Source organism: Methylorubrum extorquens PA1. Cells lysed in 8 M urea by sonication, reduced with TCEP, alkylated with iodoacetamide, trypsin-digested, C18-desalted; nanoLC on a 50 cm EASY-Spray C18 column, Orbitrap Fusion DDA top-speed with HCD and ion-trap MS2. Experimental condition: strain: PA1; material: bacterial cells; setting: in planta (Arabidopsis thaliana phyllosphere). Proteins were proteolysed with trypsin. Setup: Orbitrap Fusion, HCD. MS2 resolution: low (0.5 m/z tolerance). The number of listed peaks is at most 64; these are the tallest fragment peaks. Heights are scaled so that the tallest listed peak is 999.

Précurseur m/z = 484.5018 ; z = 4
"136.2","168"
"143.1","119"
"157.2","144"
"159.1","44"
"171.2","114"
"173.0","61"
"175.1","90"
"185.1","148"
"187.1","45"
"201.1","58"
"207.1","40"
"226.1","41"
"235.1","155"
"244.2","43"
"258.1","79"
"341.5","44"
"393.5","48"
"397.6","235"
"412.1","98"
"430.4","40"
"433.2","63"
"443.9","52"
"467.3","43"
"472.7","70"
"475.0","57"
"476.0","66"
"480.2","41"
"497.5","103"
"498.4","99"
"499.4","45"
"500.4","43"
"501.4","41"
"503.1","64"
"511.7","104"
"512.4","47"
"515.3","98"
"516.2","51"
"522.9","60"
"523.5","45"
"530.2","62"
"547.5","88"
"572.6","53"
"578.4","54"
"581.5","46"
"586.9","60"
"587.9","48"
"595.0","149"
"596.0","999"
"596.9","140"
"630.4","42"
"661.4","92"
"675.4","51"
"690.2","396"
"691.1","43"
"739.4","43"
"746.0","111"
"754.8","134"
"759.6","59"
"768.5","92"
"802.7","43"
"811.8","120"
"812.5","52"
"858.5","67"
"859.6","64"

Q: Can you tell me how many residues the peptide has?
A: The peptide is 18 residues long.

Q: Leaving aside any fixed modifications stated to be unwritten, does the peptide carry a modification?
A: Nope.

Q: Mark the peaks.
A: 175.1 = y1+ +R | 515.3 = y4+ +ALR | 630.4 = y5+ +D | 511.7 = y9++ | 547.5 = y10++ +A | 596.0 = y11++ +P | 397.6 = y11+++ | 661.4 = y12++ +M | 690.2 = y13++ +G | 754.8 = y14++ +E | 811.8 = y15++ +N | 185.1 = b2+ +IA | 768.5 = y7-H2O+ | 595.0 = b12-H2O++ | 157.2 = a2+ or y1-H2O+

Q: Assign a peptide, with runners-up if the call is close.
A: IAENEGMPAHVGVDALRR
Conf.: very strong, 99%
Next best: none

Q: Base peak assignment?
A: Ion: y11++. m/z: 596.0. Corresponds to the last 11 residues (PAHVGVDALRR), charge 2+.

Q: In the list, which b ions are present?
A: b2.

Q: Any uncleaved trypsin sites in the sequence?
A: Uncut after R17; total 1.

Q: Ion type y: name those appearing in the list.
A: y1, y4, y5, y9, y10, y11, y12, y13, y14 and y15.